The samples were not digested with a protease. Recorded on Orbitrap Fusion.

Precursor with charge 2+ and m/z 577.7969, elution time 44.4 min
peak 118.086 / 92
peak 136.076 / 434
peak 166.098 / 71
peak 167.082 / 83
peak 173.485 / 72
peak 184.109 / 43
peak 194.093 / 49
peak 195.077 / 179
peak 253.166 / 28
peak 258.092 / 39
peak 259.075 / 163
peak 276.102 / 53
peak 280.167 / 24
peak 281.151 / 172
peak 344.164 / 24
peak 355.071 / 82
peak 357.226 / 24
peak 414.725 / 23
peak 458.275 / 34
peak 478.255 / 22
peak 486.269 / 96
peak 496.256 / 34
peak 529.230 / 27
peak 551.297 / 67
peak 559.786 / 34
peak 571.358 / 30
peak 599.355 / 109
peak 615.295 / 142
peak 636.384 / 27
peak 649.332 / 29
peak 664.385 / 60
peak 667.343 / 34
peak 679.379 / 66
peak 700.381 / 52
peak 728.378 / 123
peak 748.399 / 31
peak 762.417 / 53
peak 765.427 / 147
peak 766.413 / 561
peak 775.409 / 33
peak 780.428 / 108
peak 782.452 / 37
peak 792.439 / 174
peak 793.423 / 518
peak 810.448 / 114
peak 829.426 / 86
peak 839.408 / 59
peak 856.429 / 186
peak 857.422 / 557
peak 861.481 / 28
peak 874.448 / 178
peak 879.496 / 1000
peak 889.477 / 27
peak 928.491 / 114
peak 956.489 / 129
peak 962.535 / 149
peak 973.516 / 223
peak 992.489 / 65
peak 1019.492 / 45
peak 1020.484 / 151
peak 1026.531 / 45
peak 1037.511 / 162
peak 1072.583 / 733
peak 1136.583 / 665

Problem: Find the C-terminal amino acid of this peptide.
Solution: V (valine).

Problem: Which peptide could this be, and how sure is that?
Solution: QM[Oxidation]ISRIEYV
Estimated probability: 0.99

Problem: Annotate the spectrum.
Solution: 118.086: y(1), 136.076: imm(Y), 258.092: b(2)-H2O, 259.075: b(2)-NH3, 276.102: b(2), 281.151: y(2), 357.226: int ISR, 486.269: int SRIE, 615.295: b(5)-NH3, 679.379: y(5), 728.378: b(6)-NH3, 748.399: y(6)-H2O, 766.413: y(6), 810.448: b(7)-CH4SO, 856.429: b(7)-H2O, 857.422: b(7)-NH3, 861.481: y(7)-H2O, 874.448: b(7), 879.496: y(7), 962.535: y(8)-CH4SO, 973.516: b(8)-CH4SO, 1020.484: b(8)-NH3, 1026.531: y(8), 1037.511: b(8)

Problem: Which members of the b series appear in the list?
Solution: b2, b7 and b8.